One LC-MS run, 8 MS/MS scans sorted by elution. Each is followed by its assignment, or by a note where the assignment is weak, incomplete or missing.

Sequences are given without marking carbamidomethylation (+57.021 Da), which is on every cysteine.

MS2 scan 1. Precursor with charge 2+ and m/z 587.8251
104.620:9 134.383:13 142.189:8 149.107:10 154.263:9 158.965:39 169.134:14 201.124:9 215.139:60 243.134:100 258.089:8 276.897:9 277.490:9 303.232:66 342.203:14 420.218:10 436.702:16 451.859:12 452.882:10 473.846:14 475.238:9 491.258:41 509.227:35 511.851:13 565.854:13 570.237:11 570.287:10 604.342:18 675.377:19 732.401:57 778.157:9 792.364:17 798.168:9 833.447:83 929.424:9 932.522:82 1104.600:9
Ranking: {"IEVTGAIASGTR": 0.99}
Calculated monoisotopic mass: 1173.6354 Da
Intensity explained: 56%
Peaks accounted for:
- 420.218: y4
- 491.258: y5
- 604.342: y6
- 675.377: y7
- 732.401: y8
- 833.447: y9
- 932.522: y10
- 243.134: b2
- 342.203: b3
- 215.139: a2
- 201.124: internal VT

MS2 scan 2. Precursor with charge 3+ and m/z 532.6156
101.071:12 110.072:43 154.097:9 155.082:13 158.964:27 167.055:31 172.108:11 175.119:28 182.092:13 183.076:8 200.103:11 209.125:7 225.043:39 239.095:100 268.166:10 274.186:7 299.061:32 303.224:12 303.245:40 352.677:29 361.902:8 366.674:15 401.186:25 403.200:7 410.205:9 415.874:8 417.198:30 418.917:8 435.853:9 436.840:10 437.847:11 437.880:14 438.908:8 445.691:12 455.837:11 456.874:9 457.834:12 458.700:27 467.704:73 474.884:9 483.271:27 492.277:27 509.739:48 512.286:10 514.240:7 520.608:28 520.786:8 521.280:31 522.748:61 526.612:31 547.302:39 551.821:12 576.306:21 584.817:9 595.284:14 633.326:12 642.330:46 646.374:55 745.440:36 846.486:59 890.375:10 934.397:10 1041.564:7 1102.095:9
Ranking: {"QAIDQGHTVVCLVR": 0.99}
Calculated monoisotopic mass: 1594.8250 Da
Intensity explained: 41%
Peaks accounted for:
- 175.119: y1
- 274.186: y2
- 547.302: y4
- 646.374: y5
- 745.440: y6
- 846.486: y7
- 492.277: y8^2
- 520.786: y9^2
- 584.817: y10^2
- 642.330: y11^2
- 200.103: b2
- 483.271: y8-H2O^2
- 576.306: y10-NH3^2
- 633.326: y11-H2O^2
- 182.092: b2-H2O
- 183.076: b2-NH3
- 410.205: b4-H2O
- 595.284: b6-H2O
- 366.674: b7-H2O^2
- 417.198: b8-H2O^2
- 101.071: a1
- 172.108: a2
- 526.612: precursor-H2O^3
- 110.072: H immonium

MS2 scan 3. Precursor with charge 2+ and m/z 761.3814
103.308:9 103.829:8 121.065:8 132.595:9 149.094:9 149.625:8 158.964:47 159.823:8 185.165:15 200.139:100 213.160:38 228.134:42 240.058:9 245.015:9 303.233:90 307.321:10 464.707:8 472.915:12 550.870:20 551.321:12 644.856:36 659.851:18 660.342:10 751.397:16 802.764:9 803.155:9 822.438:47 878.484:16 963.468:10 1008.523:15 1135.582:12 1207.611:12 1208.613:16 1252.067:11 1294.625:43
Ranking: {"NISDGNVAAEYQIK": 0.90}
Calculated monoisotopic mass: 1520.7471 Da
Intensity explained: 38%
Peaks accounted for:
- 551.321: y4
- 751.397: y6
- 822.438: y7
- 1207.611: y11
- 1294.625: y12
- 228.134: b2
- 200.139: a2
- 1208.613: y11 isotope

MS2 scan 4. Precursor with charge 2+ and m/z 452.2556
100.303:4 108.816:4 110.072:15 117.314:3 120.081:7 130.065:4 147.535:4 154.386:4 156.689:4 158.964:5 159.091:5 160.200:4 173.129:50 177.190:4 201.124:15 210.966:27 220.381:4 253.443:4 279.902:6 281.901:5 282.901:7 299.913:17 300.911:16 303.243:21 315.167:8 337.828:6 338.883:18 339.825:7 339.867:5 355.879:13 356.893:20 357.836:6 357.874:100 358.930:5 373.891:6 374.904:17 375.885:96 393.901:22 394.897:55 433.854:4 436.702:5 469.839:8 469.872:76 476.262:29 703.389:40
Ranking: {"TVNIPGFR": 0.90}
Calculated monoisotopic mass: 902.4974 Da
Intensity explained: 19%
Peaks accounted for:
- 476.262: y4
- 703.389: y6
- 201.124: b2
- 315.167: b3
- 173.129: a2
- 120.081: F immonium

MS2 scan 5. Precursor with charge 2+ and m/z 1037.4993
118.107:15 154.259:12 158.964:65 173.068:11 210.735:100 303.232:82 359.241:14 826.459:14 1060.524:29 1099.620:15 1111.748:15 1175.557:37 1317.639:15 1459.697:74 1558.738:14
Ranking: {"LDTEGVGNLDSEENIELAR": 0.60, "other": 0.40}
Peaks accounted for:
- 359.241: y3
- 1060.524: y9
- 1175.557: y10
- 1459.697: y13

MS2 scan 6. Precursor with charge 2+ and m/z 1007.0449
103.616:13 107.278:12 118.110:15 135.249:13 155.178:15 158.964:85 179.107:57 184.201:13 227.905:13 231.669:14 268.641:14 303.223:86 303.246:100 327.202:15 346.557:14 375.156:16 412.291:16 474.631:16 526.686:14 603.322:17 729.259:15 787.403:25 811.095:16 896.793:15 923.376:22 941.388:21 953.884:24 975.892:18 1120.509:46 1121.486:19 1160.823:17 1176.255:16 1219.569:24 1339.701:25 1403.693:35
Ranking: {"VLGGIGIAIVSTSHGIM[Oxidation]TDR": 0.90}
Calculated monoisotopic mass: 2012.0725 Da
Intensity explained: 19%
Peaks accounted for:
- 1120.509: y10
- 1219.569: y11
- 1403.693: y13
- 787.403: y15^2
- 327.202: b4
- 1339.701: y13-CH4SO

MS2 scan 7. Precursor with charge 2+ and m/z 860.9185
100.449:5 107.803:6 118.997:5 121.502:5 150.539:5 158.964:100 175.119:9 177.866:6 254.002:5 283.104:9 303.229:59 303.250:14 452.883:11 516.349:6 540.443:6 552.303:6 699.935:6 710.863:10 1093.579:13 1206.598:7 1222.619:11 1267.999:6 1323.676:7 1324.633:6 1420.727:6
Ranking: {"EGNPTEEEALVELYK": 0.90}
Calculated monoisotopic mass: 1719.8203 Da
Intensity explained: 19%
Peaks accounted for:
- 552.303: y4
- 1093.579: y9
- 1222.619: y10
- 1323.676: y11
- 1420.727: y12
- 710.863: y12^2
- 283.104: b3-H2O

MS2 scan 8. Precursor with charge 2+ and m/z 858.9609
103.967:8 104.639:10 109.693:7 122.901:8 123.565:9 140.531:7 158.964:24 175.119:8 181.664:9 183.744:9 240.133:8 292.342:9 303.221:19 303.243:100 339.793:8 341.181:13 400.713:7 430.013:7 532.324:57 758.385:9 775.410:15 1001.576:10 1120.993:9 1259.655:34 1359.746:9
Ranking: {"GTVTVEELLQDPLFR": 0.90}
Calculated monoisotopic mass: 1715.9094 Da
Intensity explained: 37%
Peaks accounted for:
- 175.119: y1
- 532.324: y4
- 775.410: y6
- 1001.576: y8
- 1259.655: y10
- 758.385: y6-NH3
- 240.133: b3-H2O
- 341.181: b4-H2O

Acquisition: The sample analysed here came from Synechocystis sp. PCC 6803. Thylakoid membranes solubilized with dodecyl-maltoside and glycol-diosgenin; anti-FLAG immunoaffinity purification of FLAG-ChlG; eluate spiked with 15N-labelled concatenated peptide standard; Lys-C/trypsin digestion; LC-MS/MS on Q Exactive HF. The sample: strain: FLAG-ChlG/ΔchlG/ΔhliC; genotype: FLAG-tagged ChlG, chlG deletion, hliC knockout; material: thylakoid membranes; treatment: high light (300 µmol photons m-2 s-1); time: 2 h high light; medium: BG11; extract: anti-FLAG pulldown of FLAG-ChlG complexes. Protease used: trypsin. Analysis was carried out on Q Exactive HF.